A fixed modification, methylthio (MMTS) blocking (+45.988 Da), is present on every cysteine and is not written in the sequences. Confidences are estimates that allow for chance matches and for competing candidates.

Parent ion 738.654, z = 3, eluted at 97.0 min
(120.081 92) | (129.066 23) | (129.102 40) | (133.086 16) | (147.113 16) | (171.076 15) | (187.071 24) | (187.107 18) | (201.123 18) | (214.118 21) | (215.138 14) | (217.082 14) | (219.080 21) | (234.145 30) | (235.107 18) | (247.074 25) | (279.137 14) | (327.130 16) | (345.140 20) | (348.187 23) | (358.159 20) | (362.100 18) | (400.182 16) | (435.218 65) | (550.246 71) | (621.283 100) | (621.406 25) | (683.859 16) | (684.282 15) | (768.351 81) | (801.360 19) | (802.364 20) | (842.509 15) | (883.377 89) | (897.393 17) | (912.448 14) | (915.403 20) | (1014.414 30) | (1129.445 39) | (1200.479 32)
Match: GATDLEDVGGVADMDFADSNSK [secure]
Modified residues: none
Theoretical neutral mass: 2212.9430 Da
Bond coverage: 15 of 21
Measured neutral mass: 2212.940 Da
Stretches of unproven order: G1-A2, T3-D4, L5-V8
Fragment annotation:
y1: 147.113
y2: 234.145
y3: 348.187
y4: 435.218
y5: 550.246
y6: 621.283
y7: 768.351
y8: 883.377
y9: 1014.414
y10: 1129.445
y11: 1200.479
b2: 129.066
b4: 345.140
b8: 801.360
b10: 915.403
y1-H2O: 129.102
b4-H2O: 327.130
b7-H2O: 684.282
b10-H2O: 897.393
int(AD): 187.071
int(VGG): 214.118
int(TD): 217.082
int(DM-CO): 219.080
int(DM): 247.074
int(DLE): 358.159
int(DMD): 362.100
immonium F: 120.081

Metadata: The sample was taken from Marchantia polymorpha. The proteins had been digested by trypsin. Acquired on Orbitrap Exploris 480 with HCD.